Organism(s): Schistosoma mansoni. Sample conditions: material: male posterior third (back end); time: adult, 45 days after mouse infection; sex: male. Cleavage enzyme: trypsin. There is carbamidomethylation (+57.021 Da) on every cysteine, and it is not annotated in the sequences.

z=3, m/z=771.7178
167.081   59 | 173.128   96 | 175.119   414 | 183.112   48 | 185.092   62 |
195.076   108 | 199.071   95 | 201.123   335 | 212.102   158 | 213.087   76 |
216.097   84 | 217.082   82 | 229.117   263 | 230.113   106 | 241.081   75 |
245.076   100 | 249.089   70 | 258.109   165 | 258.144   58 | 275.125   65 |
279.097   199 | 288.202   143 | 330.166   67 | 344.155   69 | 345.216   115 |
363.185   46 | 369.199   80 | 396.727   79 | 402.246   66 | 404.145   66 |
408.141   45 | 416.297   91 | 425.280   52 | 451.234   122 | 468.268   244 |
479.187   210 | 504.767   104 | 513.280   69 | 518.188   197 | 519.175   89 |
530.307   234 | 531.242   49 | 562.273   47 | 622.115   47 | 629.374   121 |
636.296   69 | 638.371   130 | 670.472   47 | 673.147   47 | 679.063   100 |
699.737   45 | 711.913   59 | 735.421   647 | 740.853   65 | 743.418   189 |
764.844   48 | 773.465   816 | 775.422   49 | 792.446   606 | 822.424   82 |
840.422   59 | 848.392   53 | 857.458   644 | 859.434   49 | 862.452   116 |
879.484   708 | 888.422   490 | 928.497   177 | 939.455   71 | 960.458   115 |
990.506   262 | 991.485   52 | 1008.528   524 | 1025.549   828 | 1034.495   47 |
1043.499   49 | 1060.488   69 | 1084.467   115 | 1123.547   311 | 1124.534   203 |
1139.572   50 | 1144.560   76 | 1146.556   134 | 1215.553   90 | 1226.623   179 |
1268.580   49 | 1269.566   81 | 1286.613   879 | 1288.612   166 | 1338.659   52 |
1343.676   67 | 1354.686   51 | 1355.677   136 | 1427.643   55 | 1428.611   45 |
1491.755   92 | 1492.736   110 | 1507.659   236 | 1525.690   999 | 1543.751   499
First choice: VETNQIHHQSNPANNVQNIR, 99%
Modified residues: none; Precursor error: -2.3 ppm; Matched intensity: 29%; Bonds covered: 14 of 19; Neutral mass: 2312.132 Da; Order not shown by the fragments: V1-E2, N4-H7, S10-N11
Assigned peaks:
y9: 1025.549
y7: 857.458
y9-17: 1008.528
y1: 175.119
a2: 201.123
b2: 229.117
y4: 530.307
y6: 743.418
y11: 1226.623
y8: 928.497
b11: 1288.612
y2: 288.202
y5: 629.374
y15-18(2+): 862.452
y9-17(2+): 504.767
y13: 1491.755
y9(2+): 513.280
internal-TNQ: 344.155
b11-17(2+): 636.296
b3: 330.166
y3: 402.246
y7-17: 840.422
y12: 1354.686
y18-17(2+): 1034.495